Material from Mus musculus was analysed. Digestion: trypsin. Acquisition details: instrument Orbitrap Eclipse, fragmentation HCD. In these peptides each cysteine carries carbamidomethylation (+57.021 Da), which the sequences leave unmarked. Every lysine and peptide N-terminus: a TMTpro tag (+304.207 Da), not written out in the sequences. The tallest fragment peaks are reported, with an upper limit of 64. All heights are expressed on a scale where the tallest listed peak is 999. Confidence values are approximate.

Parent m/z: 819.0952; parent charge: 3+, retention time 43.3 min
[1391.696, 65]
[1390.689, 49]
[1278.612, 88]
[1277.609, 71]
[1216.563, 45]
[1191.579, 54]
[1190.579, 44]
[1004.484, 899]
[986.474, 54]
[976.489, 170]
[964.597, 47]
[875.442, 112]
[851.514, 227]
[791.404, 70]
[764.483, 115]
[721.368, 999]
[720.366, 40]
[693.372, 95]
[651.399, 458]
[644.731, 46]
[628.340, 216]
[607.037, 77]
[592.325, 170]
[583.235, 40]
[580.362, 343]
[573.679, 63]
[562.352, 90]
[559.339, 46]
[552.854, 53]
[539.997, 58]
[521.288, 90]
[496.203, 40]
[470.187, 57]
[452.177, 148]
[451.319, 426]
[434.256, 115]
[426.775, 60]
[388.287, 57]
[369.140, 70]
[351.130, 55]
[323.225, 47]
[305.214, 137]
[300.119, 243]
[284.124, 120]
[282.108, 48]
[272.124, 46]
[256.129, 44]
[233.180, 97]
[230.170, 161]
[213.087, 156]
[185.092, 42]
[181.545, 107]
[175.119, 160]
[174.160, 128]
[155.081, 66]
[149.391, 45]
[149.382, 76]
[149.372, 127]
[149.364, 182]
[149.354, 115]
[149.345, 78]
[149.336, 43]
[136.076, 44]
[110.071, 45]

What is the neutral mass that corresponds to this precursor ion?
2454.264 Da, calculated as (m/z − 1.00728) × 3.

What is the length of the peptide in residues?
A total of 18 residues.

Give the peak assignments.
451.32 = y1, 580.36 = y2, 651.40 = y3, 764.48 = y4, 851.51 = y5, 964.60 = y6, 434.26 = b1, 521.29 = b2, 592.33 = b3, 721.37 = b4, 875.44 = b6, 1004.48 = b7, 1216.56 = b9, 562.35 = y2-H2O, 986.47 = b7-H2O, 693.37 = a4, 976.49 = a7, 155.08 = internal PG, 185.09 = internal PD-CO, 213.09 = internal PD, 282.11 = internal PDS-H2O, 284.12 = internal EPG, 300.12 = internal PDS, 496.20 = internal PGEPD, 583.24 = internal PGEPDS, 305.21 = cleaved tag

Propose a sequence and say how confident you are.
ESAEPGEPDSSTLSLAEK
Posterior probability: 99%

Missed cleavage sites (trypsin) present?
Zero.